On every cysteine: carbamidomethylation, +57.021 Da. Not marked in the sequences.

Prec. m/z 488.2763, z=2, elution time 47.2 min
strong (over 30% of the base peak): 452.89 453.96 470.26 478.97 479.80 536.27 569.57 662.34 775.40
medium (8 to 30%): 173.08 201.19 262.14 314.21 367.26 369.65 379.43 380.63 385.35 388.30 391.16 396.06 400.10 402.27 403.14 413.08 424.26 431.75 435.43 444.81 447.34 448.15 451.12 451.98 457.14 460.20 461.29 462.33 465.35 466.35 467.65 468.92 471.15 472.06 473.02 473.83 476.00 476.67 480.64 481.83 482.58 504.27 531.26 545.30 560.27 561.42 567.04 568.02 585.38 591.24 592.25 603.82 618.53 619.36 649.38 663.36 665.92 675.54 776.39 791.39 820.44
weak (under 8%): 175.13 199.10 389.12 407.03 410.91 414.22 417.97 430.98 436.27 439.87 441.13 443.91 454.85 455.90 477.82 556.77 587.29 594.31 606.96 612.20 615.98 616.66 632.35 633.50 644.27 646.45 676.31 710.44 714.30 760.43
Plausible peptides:
1. SLIASLESR (99%)
PTMs: none
Matched intensity: 26%
Backbone bonds with an ion: 7 of 8
Measured neutral mass: 974.538 Da
Order taken from the database: S1-L2
Fragment ions:
m/z 173.08: a2
m/z 175.13: y1
m/z 201.19: b2
m/z 262.14: y2
m/z 314.21: b3
m/z 367.26: b4-H2O
m/z 385.35: b4
m/z 391.16: y3
m/z 478.97: precursor-H2O²⁺
m/z 504.27: y4
m/z 585.38: b6
m/z 591.24: y5
m/z 592.25: y5 iso1
m/z 644.27: y6-H2O
m/z 662.34: y6
m/z 663.36: y6 iso1
m/z 714.30: b7
m/z 775.40: y7
m/z 776.39: y7 iso1

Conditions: enzyme=trypsin. Fragment ions were generated by CID. Fragment masses are of low resolution, good to about 0.5 m/z.